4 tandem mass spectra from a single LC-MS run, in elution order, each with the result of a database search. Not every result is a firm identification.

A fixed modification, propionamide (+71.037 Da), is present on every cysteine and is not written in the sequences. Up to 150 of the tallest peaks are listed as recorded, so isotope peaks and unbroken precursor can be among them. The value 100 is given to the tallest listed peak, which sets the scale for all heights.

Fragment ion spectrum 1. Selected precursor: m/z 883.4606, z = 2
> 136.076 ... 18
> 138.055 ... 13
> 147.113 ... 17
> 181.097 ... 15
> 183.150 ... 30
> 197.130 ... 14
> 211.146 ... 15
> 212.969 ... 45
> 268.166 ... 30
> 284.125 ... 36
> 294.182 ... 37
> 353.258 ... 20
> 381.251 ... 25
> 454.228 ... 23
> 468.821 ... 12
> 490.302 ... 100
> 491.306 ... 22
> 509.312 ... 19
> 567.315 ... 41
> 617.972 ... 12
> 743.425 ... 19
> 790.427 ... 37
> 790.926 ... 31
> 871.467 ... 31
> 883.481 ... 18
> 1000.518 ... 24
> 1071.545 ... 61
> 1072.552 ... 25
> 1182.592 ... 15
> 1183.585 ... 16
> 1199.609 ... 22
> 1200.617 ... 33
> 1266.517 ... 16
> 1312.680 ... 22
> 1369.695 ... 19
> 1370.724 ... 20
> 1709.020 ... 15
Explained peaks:
y4 490.302
y10 1071.545
b6 567.315
y2 294.182
y15^2 790.427
b3 284.125
y8 871.467
y15^2 13C 790.926
int PLG 268.166
int PL-CO 183.150
y10 13C 1072.552
int PLGL 381.251
y9 1000.518
b5 454.228
y12 1312.680
y11 1199.609
y4 13C 491.306
y13 1369.695
int PLGLQ 509.312
y1 147.113
y11-NH3 13C 1183.585
int PL 211.146
y11-NH3 1182.592
int VP 197.130
Shortlist:
* ADPLGLQAEQD(-18.01)GVPVFK, 80%
* ADPLGLQAE(-18.01)QDGVPVFK, 5%
* something unlisted, 15%

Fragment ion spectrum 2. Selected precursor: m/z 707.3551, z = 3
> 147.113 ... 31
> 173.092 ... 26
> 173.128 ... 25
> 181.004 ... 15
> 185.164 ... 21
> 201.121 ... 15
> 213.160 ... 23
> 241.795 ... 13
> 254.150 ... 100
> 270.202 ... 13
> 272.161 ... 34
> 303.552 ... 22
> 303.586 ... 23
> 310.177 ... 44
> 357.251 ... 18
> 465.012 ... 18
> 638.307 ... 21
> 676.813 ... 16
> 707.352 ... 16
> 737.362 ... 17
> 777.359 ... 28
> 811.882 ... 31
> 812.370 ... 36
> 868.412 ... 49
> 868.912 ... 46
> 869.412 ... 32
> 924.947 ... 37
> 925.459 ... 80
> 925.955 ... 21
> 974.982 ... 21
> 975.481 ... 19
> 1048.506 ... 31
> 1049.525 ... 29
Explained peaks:
b3-H2O 254.150
y8 925.459
y15^2 868.412
y15^2 13C 868.912
y2 310.177
y16^2 924.947
b3 272.161
y15^2 13C2 869.412
y1 147.113
b2 173.092
int TV-CO 173.128
int VL 213.160
int VL-CO 185.164
y5 638.307
precursor^3 707.352
int TV 201.121
Shortlist:
* ATVLLADINDFSTVNDVYK with a sodium ion in place of a proton (+21.982 Da) (unlocalised), 40%
* something unlisted, 60%

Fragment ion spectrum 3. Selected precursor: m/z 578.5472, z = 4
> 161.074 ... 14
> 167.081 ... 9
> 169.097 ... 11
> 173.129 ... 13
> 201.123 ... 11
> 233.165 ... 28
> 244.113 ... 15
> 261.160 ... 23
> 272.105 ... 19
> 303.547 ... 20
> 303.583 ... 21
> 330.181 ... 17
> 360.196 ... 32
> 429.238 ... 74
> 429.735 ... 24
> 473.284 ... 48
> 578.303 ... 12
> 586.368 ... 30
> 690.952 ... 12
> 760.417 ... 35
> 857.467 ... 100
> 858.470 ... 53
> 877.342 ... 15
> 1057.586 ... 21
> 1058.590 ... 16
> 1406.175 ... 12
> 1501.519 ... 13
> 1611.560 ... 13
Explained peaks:
y7 857.467
y7^2 429.238
y7 13C 858.470
y4 473.284
y6 760.417
y3 360.196
y5 586.368
int FL-CO 233.165
int FL 261.160
y9 1057.586
int PC 272.105
y9 13C 1058.590
int PC-CO 244.113
b8-NH3 877.342
a2 161.074
int LS-CO 173.129
int LS 201.123
Shortlist:
* GMYGIENEVFLSLPCILNAR isolated at M+1, 90%
Cleavages seen: 6 of 19
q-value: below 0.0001

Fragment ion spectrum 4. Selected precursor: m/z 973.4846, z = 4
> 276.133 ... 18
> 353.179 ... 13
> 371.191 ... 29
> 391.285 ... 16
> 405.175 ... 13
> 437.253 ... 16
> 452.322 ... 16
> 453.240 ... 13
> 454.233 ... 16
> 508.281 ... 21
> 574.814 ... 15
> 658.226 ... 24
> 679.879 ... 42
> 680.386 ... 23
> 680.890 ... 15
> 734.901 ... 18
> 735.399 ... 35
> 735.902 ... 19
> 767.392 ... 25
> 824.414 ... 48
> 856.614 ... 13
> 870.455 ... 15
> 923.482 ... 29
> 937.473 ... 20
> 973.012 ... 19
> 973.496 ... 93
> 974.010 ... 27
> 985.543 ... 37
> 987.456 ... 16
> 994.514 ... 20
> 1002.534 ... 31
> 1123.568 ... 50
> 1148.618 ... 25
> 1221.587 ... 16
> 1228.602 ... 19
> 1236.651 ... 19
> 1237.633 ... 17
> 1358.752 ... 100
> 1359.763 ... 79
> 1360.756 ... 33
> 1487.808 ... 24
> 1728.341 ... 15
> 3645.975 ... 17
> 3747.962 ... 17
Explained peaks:
y11 1358.752
y11 13C 1359.763
y11^2 679.879
y8 985.543
y12-NH3^2 735.399
y11 13C2 1360.756
y16^2 1002.534
int LEQ 371.191
y9 1148.618
b5 658.226
y11^2 13C 680.386
y4 508.281
y12-NH3^2 13C 735.902
y3 437.253
y11^2 13C2 680.890
y9^2 574.814
int FQE 405.175
int LEQ-H2O 353.179
Shortlist:
* SMYEM(+15.99)PFLEEELEQLFQELQPLYLNLHAYVR isolated at M+2, 40%
* SM(+15.99)YEMPFLEEELEQLFQELQPLYLNLHAYVR isolated at M+2, 20%
* something unlisted, 40%

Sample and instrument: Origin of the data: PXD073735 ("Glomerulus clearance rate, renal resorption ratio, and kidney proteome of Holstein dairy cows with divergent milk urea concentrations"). The sample was taken from Bos taurus. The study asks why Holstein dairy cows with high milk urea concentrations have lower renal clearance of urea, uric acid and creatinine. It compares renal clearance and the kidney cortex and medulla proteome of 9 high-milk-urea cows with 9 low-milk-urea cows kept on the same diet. The sample was digested using trypsin. Measured on Q Exactive HF.